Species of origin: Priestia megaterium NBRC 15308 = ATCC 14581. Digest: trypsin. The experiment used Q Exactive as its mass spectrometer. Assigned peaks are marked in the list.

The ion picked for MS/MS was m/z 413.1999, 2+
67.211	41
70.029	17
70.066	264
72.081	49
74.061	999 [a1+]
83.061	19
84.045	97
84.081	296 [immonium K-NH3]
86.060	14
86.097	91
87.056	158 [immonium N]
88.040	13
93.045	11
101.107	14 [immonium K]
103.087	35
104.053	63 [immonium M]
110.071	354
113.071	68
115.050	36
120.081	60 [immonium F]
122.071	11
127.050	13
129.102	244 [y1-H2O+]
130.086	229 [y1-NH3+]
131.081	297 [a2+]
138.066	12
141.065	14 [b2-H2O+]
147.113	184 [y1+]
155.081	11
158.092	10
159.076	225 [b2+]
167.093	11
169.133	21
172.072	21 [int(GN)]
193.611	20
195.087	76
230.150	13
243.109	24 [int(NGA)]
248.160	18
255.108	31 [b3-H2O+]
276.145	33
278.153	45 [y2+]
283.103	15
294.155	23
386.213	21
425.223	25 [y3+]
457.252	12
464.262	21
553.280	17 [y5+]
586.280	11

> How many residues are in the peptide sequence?
The peptide has 8 residues.

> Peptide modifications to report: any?
No modifications to list.

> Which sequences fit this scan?
  TGNGAFMK (prob. 0.99)

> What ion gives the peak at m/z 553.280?
At m/z 553.280: y5+, corresponding to the last 5 residues (GAFMK), charge 1+.